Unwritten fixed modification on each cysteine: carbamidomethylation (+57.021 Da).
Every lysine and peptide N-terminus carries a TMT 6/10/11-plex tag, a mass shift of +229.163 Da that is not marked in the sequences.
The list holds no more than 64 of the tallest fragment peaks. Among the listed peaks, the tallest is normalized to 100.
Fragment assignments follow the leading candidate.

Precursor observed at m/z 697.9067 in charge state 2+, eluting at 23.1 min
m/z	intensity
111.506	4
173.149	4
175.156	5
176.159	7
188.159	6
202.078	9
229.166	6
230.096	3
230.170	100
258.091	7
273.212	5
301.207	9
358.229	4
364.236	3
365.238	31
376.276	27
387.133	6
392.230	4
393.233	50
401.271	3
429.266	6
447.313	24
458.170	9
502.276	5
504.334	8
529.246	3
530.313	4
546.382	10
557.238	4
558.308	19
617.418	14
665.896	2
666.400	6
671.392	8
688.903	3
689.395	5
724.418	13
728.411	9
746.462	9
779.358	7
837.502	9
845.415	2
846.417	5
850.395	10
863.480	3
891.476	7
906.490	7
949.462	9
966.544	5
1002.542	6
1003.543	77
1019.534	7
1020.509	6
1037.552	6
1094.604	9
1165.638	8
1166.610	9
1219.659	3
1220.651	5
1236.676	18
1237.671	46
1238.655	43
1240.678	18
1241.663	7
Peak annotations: 376.276 is y1 +K | 504.334 is y2 +Q | 724.418 is y4 +GY | 837.502 is y5 +L | 966.544 is y6 +E | 1094.604 is y8 +GA | 301.207 is b1 +A | 358.229 is b2 +G | 429.266 is b3 +A | 558.308 is b4 +E | 671.392 is b5 +L | 728.411 is b6 +G | 891.476 is b7 +Y | 1019.534 is b8 +Q | 273.212 is a1 | 401.271 is a3 | 530.313 is a4 | 863.480 is a7 | 688.903 is precursor-H2O^2 | 689.395 is precursor-NH3^2 | 230.170 is intact tag
Sequence: AGAELGYQK, very strong, 99%
Backbone bonds with an ion: 8 of 8 | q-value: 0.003 | Peptide ends: one end was not made by the enzyme | Stretches of unproven order: none

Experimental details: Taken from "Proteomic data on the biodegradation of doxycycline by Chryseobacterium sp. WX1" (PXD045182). Species: Chryseobacterium sp. P567. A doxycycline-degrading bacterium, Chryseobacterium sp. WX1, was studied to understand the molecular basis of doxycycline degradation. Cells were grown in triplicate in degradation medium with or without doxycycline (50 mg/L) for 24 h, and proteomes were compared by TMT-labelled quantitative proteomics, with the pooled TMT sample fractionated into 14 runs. The protease used was trypsin. Note that the data were acquired on Orbitrap Exploris 480 with HCD fragmentation.